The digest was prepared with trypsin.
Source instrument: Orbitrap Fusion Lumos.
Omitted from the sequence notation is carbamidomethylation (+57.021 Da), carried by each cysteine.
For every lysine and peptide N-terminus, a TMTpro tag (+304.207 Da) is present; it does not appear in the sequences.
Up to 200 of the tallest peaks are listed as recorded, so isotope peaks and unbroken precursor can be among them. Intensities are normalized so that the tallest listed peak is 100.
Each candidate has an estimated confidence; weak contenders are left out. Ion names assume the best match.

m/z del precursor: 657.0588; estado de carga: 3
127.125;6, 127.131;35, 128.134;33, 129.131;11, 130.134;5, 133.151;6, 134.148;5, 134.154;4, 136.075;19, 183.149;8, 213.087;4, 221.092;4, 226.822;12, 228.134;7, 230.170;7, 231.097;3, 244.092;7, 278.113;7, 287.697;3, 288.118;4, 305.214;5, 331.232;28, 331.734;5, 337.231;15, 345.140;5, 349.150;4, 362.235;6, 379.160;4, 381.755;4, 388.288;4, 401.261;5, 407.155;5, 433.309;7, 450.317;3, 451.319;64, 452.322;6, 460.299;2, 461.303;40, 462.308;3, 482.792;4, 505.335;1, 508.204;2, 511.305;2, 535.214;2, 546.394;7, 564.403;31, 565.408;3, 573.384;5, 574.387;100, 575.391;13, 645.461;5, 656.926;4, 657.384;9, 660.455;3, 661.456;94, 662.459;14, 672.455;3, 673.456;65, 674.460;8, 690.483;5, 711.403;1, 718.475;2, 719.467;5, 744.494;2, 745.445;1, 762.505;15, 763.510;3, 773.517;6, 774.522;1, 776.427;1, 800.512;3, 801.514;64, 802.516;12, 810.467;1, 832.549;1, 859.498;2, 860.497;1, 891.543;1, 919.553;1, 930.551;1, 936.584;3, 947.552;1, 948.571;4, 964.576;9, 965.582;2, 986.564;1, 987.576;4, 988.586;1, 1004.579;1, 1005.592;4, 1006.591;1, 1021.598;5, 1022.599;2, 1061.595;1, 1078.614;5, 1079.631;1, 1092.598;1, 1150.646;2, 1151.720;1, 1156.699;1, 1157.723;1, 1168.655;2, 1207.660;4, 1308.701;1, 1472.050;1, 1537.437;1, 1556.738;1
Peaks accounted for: tag reporter 127.125 | tag reporter 127.131 | tag reporter 128.134 | tag reporter 129.131 | tag reporter 130.134 | tag reporter 133.151 | tag reporter 134.148 | tag reporter 134.154 | immonium Y 136.075 | internal Q(deam)T-H2O 213.087 | internal YG 221.092 | internal VQ 228.134 | internal Q(deam)T 231.097 | internal GGQ(deam) 244.092 | internal YGG 278.113 | internal GQ(deam)T 288.118 | cleaved tag 305.214 | y3 2+ 331.232 | y3 2+ 13C 331.734 | internal GGQ(deam)T 345.140 | internal QYG 349.150 | b1 362.235 | y4 2+ 381.755 | internal YGGQ(deam) 407.155 | a2 433.309 | y1 451.319 | y1 13C 452.322 | b2 461.303 | b2 13C 462.308 | a3 546.394 | y2 564.403 | y2 13C 565.408 | b3 574.387 | b3 13C 575.391 | a4 645.461 | y3 661.456 | y3 13C 662.459 | b4 673.456 | b4 13C 674.460 | y4-H2O 744.494 | y4 762.505 | y4 13C 763.510 | a5 773.517 | a5 13C 774.522 | b5 801.514 | b5 13C 802.516 | y5 891.543 | y6-H2O 930.551 | a6 936.584 | b6-NH3 947.552 | y6 948.571 | b6 964.576 | b6 13C 965.582 | y7-H2O 987.576 | y7-H2O 13C 988.586 | b7-NH3 1004.579 | y7 1005.592 | y7 13C 1006.591 | b7 1021.598 | b7 13C 1022.599 | b8-NH3 1061.595 | b8 1078.614 | y8-H2O 1150.646 | y8 1168.655 | b9 1207.660 | b10 1308.701
Peptide: GVIVQYGGQ(deam)TPLK [high]
Elemental formula: C78[13C]14H151N17[15N]4O25; Precursor mass error: +0.2 ppm; Intensity explained: 87%; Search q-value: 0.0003; Stretches of unproven order: none